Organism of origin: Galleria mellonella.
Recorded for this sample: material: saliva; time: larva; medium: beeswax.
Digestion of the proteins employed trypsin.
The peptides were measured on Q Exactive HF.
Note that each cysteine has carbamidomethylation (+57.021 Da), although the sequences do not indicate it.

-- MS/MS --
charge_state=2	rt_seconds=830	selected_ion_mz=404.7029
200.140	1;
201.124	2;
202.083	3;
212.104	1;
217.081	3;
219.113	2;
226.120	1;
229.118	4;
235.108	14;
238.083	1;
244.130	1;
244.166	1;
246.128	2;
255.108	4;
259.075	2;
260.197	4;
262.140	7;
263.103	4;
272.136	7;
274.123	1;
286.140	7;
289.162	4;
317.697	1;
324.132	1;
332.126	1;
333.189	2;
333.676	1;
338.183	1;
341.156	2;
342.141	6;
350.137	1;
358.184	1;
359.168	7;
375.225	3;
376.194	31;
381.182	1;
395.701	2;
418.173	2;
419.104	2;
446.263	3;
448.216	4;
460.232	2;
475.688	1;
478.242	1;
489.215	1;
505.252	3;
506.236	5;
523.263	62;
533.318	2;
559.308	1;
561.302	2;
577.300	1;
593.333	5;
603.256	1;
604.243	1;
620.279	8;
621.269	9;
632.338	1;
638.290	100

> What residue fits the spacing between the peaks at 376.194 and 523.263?
The gap is 147.069, which matches phenylalanine (F), residue mass 147.068.

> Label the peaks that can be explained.
m/z 289.162: y2
m/z 376.194: y3
m/z 523.263: y4
m/z 638.290: y5
m/z 286.140: b3
m/z 272.136: y2-NH3
m/z 358.184: y3-H2O
m/z 359.168: y3-NH3
m/z 505.252: y4-H2O
m/z 506.236: y4-NH3
m/z 620.279: y5-H2O
m/z 621.269: y5-NH3
m/z 395.701: parent-H2O^2
m/z 201.124: int(LD-CO)
m/z 202.083: int(SN)
m/z 229.118: int(LD)
m/z 235.108: int(FS)
m/z 263.103: int(DF)
m/z 332.126: int(DFS-H2O)
m/z 350.137: int(DFS)

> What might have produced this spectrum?
1. GLDFSNR | 98%
Apparently also in the isolation window: HGPVSVAIDASR (3+), giving y3 333.189, y4 448.216, b5 478.242, y5 561.302, y6 632.338